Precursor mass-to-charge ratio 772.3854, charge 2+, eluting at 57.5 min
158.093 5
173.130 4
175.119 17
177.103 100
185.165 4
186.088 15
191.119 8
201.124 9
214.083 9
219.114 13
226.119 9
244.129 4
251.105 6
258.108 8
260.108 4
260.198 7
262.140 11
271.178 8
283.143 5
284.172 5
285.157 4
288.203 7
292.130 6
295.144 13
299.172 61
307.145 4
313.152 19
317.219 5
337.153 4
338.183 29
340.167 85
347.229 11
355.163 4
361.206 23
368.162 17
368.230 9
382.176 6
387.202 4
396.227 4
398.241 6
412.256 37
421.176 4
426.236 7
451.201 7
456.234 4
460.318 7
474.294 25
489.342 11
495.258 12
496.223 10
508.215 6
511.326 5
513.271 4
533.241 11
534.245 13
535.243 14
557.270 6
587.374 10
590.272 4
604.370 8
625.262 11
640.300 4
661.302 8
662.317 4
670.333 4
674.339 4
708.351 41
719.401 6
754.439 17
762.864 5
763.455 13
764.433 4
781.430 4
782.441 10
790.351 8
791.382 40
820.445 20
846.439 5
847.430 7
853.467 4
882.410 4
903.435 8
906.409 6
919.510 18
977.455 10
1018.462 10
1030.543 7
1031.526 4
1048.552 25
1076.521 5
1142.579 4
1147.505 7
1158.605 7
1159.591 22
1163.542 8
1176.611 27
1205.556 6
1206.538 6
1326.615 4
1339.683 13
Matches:
#1 [+57.0215]-FYQEVTDDKTLK, 80%
Neutral mass: 1542.756 Da
Interpreted peaks:
177.103  a1
260.198  y2
340.167  a2
368.162  b2
421.176  int YQE
489.342  y4
496.223  b3
604.370  y5
625.262  b4
670.333  y11²⁺
719.401  y6
820.445  y7
919.510  y8
1030.543  y9-H2O
1031.526  y9-NH3
1048.552  y9
1158.605  y10-H2O
1159.591  y10-NH3
1176.611  y10
1339.683  y11

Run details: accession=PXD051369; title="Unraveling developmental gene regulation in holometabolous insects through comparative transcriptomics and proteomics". Sample origin: Bombyx mori. Recorded for this sample: material: whole animal; time: pupa, day 3 post-pupation; stage: pupa. The digesting enzyme was trypsin. How were the spectra acquired? On Orbitrap Exploris 480, using HCD.